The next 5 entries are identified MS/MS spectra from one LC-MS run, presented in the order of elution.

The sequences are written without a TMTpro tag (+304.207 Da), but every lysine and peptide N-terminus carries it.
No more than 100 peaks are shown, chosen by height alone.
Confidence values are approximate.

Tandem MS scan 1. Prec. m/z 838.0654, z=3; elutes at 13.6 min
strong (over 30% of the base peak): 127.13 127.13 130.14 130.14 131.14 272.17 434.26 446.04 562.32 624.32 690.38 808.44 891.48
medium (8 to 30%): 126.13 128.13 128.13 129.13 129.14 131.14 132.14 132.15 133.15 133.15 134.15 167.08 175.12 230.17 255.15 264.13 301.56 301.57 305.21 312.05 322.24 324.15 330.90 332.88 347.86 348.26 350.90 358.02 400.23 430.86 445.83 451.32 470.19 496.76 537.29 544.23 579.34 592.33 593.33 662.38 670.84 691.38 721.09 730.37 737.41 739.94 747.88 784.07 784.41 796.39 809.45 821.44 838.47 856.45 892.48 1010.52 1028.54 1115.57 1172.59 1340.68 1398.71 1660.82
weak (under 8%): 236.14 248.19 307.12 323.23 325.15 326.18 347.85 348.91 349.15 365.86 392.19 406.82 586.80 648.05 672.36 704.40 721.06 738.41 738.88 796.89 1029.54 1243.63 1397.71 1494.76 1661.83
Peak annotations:
126.13  reporter
127.13  reporter
127.13  reporter
128.13  reporter
128.13  reporter
129.13  reporter
129.14  reporter
130.14  reporter
130.14  reporter
131.14  reporter
131.14  reporter
132.14  reporter
132.15  reporter
133.15  reporter
133.15  reporter
134.15  reporter
175.12  y1
255.15  y2-NH3
272.17  y2
305.21  cleaved tag
400.23  y3
434.26  b1
537.29  y4
562.32  b2
624.32  y5
662.38  a3
672.36  b3-H2O
690.38  b3
691.38  b3 iso1
730.37  b12-H3PO4^2+
737.41  y6
738.41  y6 iso1
808.44  y7
809.45  y7 iso1
856.45  b5-H3PO4
891.48  y8-CH4SO
892.48  y8-CH4SO iso1
1010.52  b7-H3PO4
1028.54  y9-CH4SO
1029.54  y9-CH4SO iso1
1115.57  y10-CH4SO
1172.59  y11-CH4SO
1243.63  y12-CH4SO
1340.68  y13-CH4SO
1397.71  y14-CH4SO
1398.71  y14-CH4SO iso1
1494.76  y15-CH4SO
Best candidate: EQQPS[Phospho]PGPAGSHM[Oxidation]AISHQPR
Confidence: 85%
Competing matches: EQQPSPGPAGS[Phospho]HM[Oxidation]AISHQPR (15%)
Theoretical neutral mass: 2511.1651 Da
Bond coverage: 10 of 19
Residues whose order the peaks leave open: P4-M13

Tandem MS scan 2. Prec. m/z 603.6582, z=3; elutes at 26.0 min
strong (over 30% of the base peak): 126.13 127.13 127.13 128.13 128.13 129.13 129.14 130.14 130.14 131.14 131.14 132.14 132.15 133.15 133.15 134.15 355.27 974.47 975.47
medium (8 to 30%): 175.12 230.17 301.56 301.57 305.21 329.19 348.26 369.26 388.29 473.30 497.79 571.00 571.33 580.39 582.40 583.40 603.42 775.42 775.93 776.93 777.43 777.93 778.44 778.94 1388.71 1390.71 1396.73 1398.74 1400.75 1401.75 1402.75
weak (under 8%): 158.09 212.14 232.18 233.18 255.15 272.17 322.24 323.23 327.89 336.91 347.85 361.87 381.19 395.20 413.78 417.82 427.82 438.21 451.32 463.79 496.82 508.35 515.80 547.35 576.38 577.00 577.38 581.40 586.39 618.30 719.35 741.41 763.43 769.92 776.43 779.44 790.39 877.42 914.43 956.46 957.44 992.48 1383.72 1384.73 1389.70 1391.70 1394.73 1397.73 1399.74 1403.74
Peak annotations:
126.13  reporter
127.13  reporter
127.13  reporter
128.13  reporter
128.13  reporter
129.13  reporter
129.14  reporter
130.14  reporter
130.14  reporter
131.14  reporter
131.14  reporter
132.14  reporter
132.15  reporter
133.15  reporter
133.15  reporter
134.15  reporter
158.09  y1-NH3
175.12  y1
255.15  y2-NH3
272.17  y2
305.21  cleaved tag
329.19  y3
369.26  b1^2+
496.82  b4^2+
547.35  b5^2+
571.00  precursor-H3PO4^3+
571.33  precursor-H3PO4^3+ iso1
618.30  y6-H3PO4
719.35  y7-H3PO4
790.39  y8-H3PO4
877.42  y9-H3PO4
974.47  y10-H3PO4
975.47  y10-H3PO4 iso1
Best candidate: KPSATYGS[Phospho]GPR
Confidence: 99%
Competing matches: -
Theoretical neutral mass: 1807.9479 Da
Bond coverage: 6 of 10
Protein match: Brain-enriched guanylate kinase-associated protein (Begain, Q68EF6)
Organism: Mus musculus
Residues whose order the peaks leave open: P2-A4, Y6-S8

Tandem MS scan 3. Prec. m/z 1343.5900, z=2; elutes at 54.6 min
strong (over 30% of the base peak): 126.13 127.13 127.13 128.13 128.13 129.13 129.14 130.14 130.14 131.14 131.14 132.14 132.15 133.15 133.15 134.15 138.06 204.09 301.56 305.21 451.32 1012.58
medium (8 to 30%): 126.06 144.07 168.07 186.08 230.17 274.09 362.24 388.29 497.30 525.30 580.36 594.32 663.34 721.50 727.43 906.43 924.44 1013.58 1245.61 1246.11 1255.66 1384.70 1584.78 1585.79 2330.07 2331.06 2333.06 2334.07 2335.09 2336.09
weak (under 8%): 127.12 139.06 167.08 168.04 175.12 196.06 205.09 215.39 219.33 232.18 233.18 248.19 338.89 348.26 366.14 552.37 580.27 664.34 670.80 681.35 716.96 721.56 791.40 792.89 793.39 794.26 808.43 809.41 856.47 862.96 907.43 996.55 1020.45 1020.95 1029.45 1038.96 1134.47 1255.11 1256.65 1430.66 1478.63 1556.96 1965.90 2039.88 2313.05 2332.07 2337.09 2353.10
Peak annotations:
126.13  reporter
127.12  reporter
127.13  reporter
127.13  reporter
128.13  reporter
128.13  reporter
129.13  reporter
129.14  reporter
130.14  reporter
130.14  reporter
131.14  reporter
131.14  reporter
132.14  reporter
132.15  reporter
133.15  reporter
133.15  reporter
134.15  reporter
305.21  cleaved tag
362.24  b1
451.32  y1
497.30  a2
525.30  b2
580.36  y2
594.32  b3-H3PO4
727.43  y3
792.89  y10^2+
793.39  y10^2+ iso1
856.47  y4
1012.58  y5
1013.58  y5 iso1
1255.66  y7
1256.65  y7 iso1
1384.70  y8
1584.78  y10
1585.79  y10 iso1
Best candidate: GYS[Phospho]S[Phospho]QDAEEQDREFEK
Confidence: 99%
Competing matches: -
Theoretical neutral mass: 2685.1494 Da
Bond coverage: 10 of 15
Protein match: 182 kDa tankyrase-1-binding protein (Tnks1bp1, P58871)
Organism: Mus musculus
Residues whose order the peaks leave open: S3-D6, A7-E8, Q10-D11

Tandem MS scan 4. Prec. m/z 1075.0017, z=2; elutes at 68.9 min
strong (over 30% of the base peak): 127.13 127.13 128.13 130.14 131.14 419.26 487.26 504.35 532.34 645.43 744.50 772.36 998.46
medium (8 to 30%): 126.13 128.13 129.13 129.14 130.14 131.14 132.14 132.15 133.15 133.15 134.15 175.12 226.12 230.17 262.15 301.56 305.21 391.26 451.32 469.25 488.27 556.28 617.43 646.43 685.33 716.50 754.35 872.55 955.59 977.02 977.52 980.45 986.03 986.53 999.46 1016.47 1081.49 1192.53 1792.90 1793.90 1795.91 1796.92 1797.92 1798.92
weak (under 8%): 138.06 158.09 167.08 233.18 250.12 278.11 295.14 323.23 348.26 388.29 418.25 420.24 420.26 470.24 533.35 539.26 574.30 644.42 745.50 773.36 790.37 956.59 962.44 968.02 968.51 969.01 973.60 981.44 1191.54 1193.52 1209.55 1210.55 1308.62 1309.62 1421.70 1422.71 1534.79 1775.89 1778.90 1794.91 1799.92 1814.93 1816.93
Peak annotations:
126.13  reporter
127.13  reporter
127.13  reporter
128.13  reporter
128.13  reporter
129.13  reporter
129.14  reporter
130.14  reporter
130.14  reporter
131.14  reporter
131.14  reporter
132.14  reporter
132.15  reporter
133.15  reporter
133.15  reporter
134.15  reporter
158.09  y1-NH3
175.12  y1
226.12  int PQ
262.15  y2
305.21  cleaved tag
391.26  a1
419.26  b1
420.26  b1 iso1
469.25  y4-H2O
470.24  y4-NH3
487.26  y4
488.27  y4 iso1
504.35  a2
532.34  b2
533.35  b2 iso1
556.28  y5-H3PO4
617.43  a3
645.43  b3
646.43  b3 iso1
685.33  y6-H3PO4
716.50  a4
744.50  b4
745.50  b4 iso1
772.36  y7-H3PO4
773.36  y7-H3PO4 iso1
872.55  b5
955.59  b6-H3PO4
956.59  b6-H3PO4 iso1
998.46  y9-H3PO4
999.46  y9-H3PO4 iso1
Best candidate: NILVQT[Phospho]PESES[Phospho]PQSR
Confidence: 95%
Competing matches: -
Theoretical neutral mass: 2147.9826 Da
Bond coverage: 8 of 14
Protein match: E3 ubiquitin-protein ligase TRIM9 (Trim9, Q8C7M3)
Organism: Mus musculus
Residues whose order the peaks leave open: T6-S11, P12-Q13

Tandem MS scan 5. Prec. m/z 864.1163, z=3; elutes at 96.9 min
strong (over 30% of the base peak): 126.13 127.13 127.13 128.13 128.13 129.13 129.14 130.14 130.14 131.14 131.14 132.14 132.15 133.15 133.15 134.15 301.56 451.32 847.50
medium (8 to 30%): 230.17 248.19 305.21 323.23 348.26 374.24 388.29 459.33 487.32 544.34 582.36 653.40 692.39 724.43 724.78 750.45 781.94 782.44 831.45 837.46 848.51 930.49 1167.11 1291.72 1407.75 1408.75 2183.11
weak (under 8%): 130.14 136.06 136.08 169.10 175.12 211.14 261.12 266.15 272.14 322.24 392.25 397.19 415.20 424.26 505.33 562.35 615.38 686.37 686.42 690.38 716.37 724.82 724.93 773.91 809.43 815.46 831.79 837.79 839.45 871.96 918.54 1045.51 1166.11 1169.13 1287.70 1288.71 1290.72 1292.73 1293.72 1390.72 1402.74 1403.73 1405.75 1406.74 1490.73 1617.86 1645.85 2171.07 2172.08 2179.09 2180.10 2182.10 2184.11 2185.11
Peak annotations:
126.13  reporter
127.13  reporter
127.13  reporter
128.13  reporter
128.13  reporter
129.13  reporter
129.14  reporter
130.14  reporter
130.14  reporter
130.14  reporter
131.14  reporter
131.14  reporter
132.14  reporter
132.15  reporter
133.15  reporter
133.15  reporter
134.15  reporter
136.08  immonium Y
266.15  int APP
305.21  cleaved tag
397.19  int PPAM
424.26  y5^2+
451.32  y1
487.32  b2-H3PO4
544.34  b3-H3PO4
582.36  y2
615.38  b4-H3PO4
653.40  y3
686.42  b5-H3PO4
724.43  y10^2+
724.93  y10^2+ iso1
750.45  y4
781.94  y11^2+
782.44  y11^2+ iso1
815.46  b6-H3PO4
831.45  precursor-H3PO4^3+
831.79  precursor-H3PO4^3+ iso1
839.45  y12^2+
847.50  y5
848.51  y5 iso1
871.96  b14-H3PO4^2+
918.54  y6
930.49  b7-H3PO4
1045.51  b8-H3PO4
1645.85  b13-H3PO4
Best candidate: S[Phospho]IGAAEDDRPYLAPPAMK
Confidence: 99%
Competing matches: -
Theoretical neutral mass: 2589.3159 Da
Bond coverage: 9 of 17
Protein match: SH3 and multiple ankyrin repeat domains protein 1 (Shank1, D3YZU1)
Organism: Mus musculus
Residues whose order the peaks leave open: S1-E6, R9-L12

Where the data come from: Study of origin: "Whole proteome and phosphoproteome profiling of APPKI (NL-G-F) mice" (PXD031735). The origin of the sample is Mus musculus. Brain proteome and phosphoproteome of APP knock-in (NL-G-F) mice were profiled with TMT labelling and compared with wild type controls to understand molecular changes in amyloid pathology. Conditions of this sample: material: brain. The digesting enzyme was trypsin. Spectra were acquired by HCD fragmentation; the instrument was Q Exactive HF.